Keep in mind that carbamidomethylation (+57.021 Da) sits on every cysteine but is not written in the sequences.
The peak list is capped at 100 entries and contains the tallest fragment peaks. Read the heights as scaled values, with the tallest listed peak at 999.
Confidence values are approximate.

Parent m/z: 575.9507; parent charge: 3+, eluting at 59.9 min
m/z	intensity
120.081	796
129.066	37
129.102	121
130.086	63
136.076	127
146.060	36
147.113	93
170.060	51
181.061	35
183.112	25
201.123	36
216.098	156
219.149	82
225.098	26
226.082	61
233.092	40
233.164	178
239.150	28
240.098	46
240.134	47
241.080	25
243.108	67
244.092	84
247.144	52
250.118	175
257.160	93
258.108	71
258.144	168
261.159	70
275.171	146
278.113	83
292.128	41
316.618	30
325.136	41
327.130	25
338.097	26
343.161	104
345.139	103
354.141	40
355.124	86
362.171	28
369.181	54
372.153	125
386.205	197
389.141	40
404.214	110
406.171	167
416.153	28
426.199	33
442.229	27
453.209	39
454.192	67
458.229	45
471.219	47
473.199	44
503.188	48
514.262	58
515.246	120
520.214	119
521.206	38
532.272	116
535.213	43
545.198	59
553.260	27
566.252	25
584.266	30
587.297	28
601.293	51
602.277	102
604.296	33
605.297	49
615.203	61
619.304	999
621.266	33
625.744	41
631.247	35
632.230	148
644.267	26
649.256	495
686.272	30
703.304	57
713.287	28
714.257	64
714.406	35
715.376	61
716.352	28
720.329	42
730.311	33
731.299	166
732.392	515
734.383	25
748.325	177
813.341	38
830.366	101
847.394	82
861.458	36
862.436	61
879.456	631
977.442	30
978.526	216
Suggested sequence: NYQNEVVFLSQEQK
Posterior probability: 99%
Modified residues: none
Formula: C76H116N20O26
Theoretical neutral mass: 1724.8370 Da
Error: -3.9 ppm
From protein: Cationic outer membrane protein OmpH (ompH_2, D8DT45)
Taxon: Segatella baroniae
Residues the ladder does not order: N1-Y2
Annotation: imm(F) = 120.081, y1-H2O = 129.102, y1-NH3 = 130.086, imm(Y) = 136.076, y1 = 147.113, int. LS-H2O = 183.112, int. LS = 201.123, int. SQ = 216.098, int. VF-CO = 219.149, int. NE-H2O = 226.082, int. FL-CO = 233.164, int. QE-H2O = 240.098, int. QN = 243.108, int. NE = 244.092, int. VF = 247.144, a2 = 250.118, y2-H2O = 257.160, int. QE = 258.108, y2-NH3 = 258.144, int. FL = 261.159, y2 = 275.171, b2 = 278.113, int. YQ = 292.128, int. SQE-H2O = 327.130, int. NEV = 343.161, int. SQE = 345.139, int. QNE-H2O = 354.141, int. QNE = 372.153, y3-H2O = 386.205, b3-NH3 = 389.141, y3 = 404.214, b3 = 406.171, int. NEVV = 442.229, int. QNEV = 471.219, int. SQEQ = 473.199, b4-NH3 = 503.188, y4-H2O = 514.262, y4-NH3 = 515.246, b4 = 520.214, y4 = 532.272, int. YQNE = 535.213, y5-H2O = 601.293, y5-NH3 = 602.277, y5 = 619.304, a5 = 621.266, b5-H2O = 631.247, b5-NH3 = 632.230, b5 = 649.256, y12-NH3^2 = 716.352, a6 = 720.329, b6-H2O = 730.311, b6-NH3 = 731.299, y6 = 732.392, b6 = 748.325, b7-NH3 = 830.366, b7 = 847.394, y7-NH3 = 862.436, y7 = 879.456, b8-NH3 = 977.442, y8 = 978.526

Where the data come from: The sample under study is from Segatella baroniae B14. Recorded for this sample: strain: B14; material: cells; medium: M2-B. Digestion: trypsin. MS2 spectra: HCD, acquired on Q Exactive HF.